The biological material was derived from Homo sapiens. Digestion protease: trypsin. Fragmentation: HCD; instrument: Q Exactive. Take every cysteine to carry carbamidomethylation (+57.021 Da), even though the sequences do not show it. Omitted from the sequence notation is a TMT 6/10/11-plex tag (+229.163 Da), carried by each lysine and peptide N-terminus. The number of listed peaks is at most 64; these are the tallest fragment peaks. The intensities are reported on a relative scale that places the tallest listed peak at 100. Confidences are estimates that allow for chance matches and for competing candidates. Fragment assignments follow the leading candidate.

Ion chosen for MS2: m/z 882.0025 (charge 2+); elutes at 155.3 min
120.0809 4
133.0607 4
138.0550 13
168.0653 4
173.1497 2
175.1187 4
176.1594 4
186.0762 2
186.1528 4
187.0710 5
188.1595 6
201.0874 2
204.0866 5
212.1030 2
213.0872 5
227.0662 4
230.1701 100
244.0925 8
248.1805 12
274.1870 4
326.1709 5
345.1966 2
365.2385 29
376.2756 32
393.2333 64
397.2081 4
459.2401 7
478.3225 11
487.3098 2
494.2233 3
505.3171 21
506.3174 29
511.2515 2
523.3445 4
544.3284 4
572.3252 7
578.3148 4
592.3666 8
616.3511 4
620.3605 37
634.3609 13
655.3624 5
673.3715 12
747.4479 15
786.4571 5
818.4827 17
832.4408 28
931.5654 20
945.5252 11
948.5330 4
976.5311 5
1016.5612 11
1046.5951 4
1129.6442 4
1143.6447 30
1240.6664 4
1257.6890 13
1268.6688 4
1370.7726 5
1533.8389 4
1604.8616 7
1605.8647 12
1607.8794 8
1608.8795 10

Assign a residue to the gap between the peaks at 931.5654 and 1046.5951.
Observed 115.0297, residue mass 115.0269, matched to aspartate (D).

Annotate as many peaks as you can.
int NP = 212.1030; int PD = 213.0872; tag ion = 230.1701; int PDL = 326.1709; a1 = 365.2385; y1 = 376.2756; b1 = 393.2333; int PDLA = 397.2081; a2 = 478.3225; y2-H2O = 487.3098; y2 = 505.3171; b2 = 506.3174; y8^2 = 572.3252; a3 = 592.3666; y3-H2O = 616.3511; b3 = 620.3605; y3 = 634.3609; y4 = 747.4479; y5 = 818.4827; b5 = 832.4408; y6 = 931.5654; b6 = 945.5252; b7 = 1016.5612; y7 = 1046.5951; b8 = 1129.6442; y8 = 1143.6447; b9-H2O = 1240.6664; y9 = 1257.6890; y10 = 1370.7726

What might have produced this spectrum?
YINPDLALEEK - 99%

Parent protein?
Stress-induced-phosphoprotein 1 (STIP1, P31948), residues 354 to 364.

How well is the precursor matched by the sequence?
-0.8 ppm, based on a calculated m/z of 882.0032.

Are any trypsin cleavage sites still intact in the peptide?
Missed cleavages: none.